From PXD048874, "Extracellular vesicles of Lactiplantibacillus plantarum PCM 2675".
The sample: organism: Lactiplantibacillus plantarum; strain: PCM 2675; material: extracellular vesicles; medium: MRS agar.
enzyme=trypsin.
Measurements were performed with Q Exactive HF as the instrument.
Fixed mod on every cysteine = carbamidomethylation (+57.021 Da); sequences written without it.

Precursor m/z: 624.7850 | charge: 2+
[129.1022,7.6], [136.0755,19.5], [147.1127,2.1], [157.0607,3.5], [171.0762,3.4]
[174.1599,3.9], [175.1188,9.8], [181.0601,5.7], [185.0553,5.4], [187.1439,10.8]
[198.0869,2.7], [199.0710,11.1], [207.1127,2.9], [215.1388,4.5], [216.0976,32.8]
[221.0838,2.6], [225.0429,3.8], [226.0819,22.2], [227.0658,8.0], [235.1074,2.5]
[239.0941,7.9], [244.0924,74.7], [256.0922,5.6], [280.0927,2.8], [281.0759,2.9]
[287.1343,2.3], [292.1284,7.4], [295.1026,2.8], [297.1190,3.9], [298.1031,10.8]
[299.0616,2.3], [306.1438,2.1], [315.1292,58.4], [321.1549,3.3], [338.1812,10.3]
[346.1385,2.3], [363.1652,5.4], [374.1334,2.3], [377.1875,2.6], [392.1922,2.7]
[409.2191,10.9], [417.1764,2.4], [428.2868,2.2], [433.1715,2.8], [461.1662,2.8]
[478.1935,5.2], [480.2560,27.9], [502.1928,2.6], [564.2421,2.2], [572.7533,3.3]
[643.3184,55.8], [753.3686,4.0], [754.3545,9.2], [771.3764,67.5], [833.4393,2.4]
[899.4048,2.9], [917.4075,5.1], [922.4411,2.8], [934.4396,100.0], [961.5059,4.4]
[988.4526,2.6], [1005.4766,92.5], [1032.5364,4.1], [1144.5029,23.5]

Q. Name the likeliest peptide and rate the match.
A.
1) NEAYQYAAYR, high, 99%

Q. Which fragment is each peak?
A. 136.0755 -> imm. Y; 175.1188 -> y1; 207.1127 -> AY-28 internal; 216.0976 -> a2; 226.0819 -> b2-18; 227.0658 -> b2-17; 235.1074 -> AY internal; 244.0924 -> b2; 287.1343 -> a3; 292.1284 -> YQ internal; 297.1190 -> b3-18; 298.1031 -> b3-17; 306.1438 -> YAA internal; 315.1292 -> b3; 321.1549 -> y2-17; 338.1812 -> y2; 363.1652 -> AYQ internal; 392.1922 -> y3-17; 409.2191 -> y3; 461.1662 -> b4-17; 478.1935 -> b4; 480.2560 -> y4; 643.3184 -> y5; 754.3545 -> y6-17; 771.3764 -> y6; 917.4075 -> y7-17; 934.4396 -> y7; 988.4526 -> y8-17; 1005.4766 -> y8

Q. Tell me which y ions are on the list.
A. y1, y2, y3, y4, y5, y6, y7 and y8.

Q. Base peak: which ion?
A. The ion at m/z 934.4396 is y7, corresponding to the last 7 residues (YQYAAYR), charge 1+.